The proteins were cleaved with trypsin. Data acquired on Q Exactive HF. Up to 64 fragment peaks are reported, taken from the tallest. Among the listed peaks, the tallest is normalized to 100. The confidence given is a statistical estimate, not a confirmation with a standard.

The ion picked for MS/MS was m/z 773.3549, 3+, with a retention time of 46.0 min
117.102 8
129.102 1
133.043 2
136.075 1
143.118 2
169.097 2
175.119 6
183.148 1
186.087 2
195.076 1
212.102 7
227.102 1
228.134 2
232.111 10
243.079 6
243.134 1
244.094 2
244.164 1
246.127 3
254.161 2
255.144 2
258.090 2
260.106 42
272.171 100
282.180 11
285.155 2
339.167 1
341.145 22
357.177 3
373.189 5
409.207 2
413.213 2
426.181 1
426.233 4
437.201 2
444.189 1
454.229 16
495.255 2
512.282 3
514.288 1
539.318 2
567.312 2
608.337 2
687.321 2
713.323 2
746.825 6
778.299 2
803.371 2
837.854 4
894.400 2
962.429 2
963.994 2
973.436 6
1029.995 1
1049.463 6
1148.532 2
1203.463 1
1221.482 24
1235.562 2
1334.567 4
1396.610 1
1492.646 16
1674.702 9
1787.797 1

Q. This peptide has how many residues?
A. A total of 20 residues.

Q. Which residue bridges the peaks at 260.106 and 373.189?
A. The gap comes to 113.083. The residue that fits is leucine or isoleucine (L/I), residue mass 113.084.

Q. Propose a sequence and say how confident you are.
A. VC(cam)LPNELPC(cam)SVSSSTHYDPR - high, 99%

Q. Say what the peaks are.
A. 175.119 [y1+], 272.171 [y2+], 687.321 [y5+], 962.429 [y8+], 1049.463 [y9+], 1148.532 [y10+], 1235.562 [y11+], 1492.646 [y13+], 746.825 [y13++], 803.371 [y14++], 973.436 [y17++], 260.106 [b2+], 373.189 [b3+], 713.323 [b6+], 254.161 [y2-H2O+], 255.144 [y2-NH3+], 232.111 [a2+], 212.102 [int(PN)], 243.134 [int(EL)], 244.094 [int(NE)], 258.090 [int(PC(cam))], 339.167 [int(NEL-H2O)], 341.145 [int(PNE)], 357.177 [int(NEL)], 444.189 [int(PC(cam)SV)], 454.229 [int(LPNE)], 133.043 [imm. C(cam)], 136.075 [imm. Y]

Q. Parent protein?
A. Uncharacterized protein LOC116288380 (LOC116288380, A0A6P8H6A4, Actinia tenebrosa), residues 231 to 250.

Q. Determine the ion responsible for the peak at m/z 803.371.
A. The annotation at m/z 803.371 is y14++, which stands for the last 14 residues (LPCSVSSSTHYDPR), charge 2+.

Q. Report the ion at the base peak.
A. At m/z 272.171: y2+, corresponding to the last 2 residues (PR), charge 1+.

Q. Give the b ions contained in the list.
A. b2, b3 and b6.